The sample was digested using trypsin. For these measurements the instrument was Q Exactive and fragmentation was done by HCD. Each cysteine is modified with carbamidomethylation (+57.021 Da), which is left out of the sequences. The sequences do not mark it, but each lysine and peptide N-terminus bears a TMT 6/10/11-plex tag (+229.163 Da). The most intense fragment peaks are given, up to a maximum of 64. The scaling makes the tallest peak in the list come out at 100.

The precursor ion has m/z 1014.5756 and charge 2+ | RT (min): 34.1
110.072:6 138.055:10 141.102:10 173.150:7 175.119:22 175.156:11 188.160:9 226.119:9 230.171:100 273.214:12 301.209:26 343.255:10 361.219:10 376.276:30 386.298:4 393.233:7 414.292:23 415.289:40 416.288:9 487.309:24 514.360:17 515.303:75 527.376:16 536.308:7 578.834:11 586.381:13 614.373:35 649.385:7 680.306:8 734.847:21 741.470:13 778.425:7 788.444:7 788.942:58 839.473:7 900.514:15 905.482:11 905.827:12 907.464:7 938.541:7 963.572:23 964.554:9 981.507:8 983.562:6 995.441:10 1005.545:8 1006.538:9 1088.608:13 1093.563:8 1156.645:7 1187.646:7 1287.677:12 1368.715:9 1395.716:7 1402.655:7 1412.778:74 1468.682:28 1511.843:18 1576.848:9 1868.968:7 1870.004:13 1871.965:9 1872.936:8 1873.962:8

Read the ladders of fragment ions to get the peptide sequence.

The uncharged mass of the precursor at m/z 1014.5756 (2+) is 2027.137 Da.

Start at 19.018 (water plus a proton) and follow the y series from the C-terminus:
y1 376.276: +357.258 = K(+229.16)
y2 536.308: +160.032 = C(+57.02)
y3 649.385: +113.077 = L/I
y4 778.425: +129.040 = E
y5 907.464: +129.039 = E
y6 1006.538: +99.074 = V
y7 1093.563: +87.025 = S
From the final y ion to the full peptide (MH+): 934.58 = an unresolved gap

Here is the b series, read from the N-terminus and starting from a proton (1.007):
b1 301.209: +300.202 = A with the terminal +229.16
b2 414.292: +113.083 = L/I
b3 527.376: +113.084 = L/I
b5 741.470: +214.094 = a gap that may be D + V (this step gives no order)

The complement of y 1093.563 lies 194.12 from b 741.470: a mass that would fit P + P

Combined: ALL[gap 214.094][gap 194.12]SVEELCK. These steps give only the mass of each gap. Each L may be isoleucine.

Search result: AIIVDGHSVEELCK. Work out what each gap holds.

214.094: VD, 214.095 by calculation
194.12: GH, 194.080 by calculation
Total: 2027.113 Da calculated, 2027.137 Da from the precursor.

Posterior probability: 90%
Marked peaks:
mz,ion
110.072,immonium H
230.171,intact tag
273.214,a1
301.209,b1
376.276,y1
386.298,a2
414.292,b2
527.376,b3
536.308,y2
649.385,y3
741.470,b5
778.425,y4
907.464,y5
1005.545,p-H2O++
1006.538,y6
1093.563,y7
1287.677,y9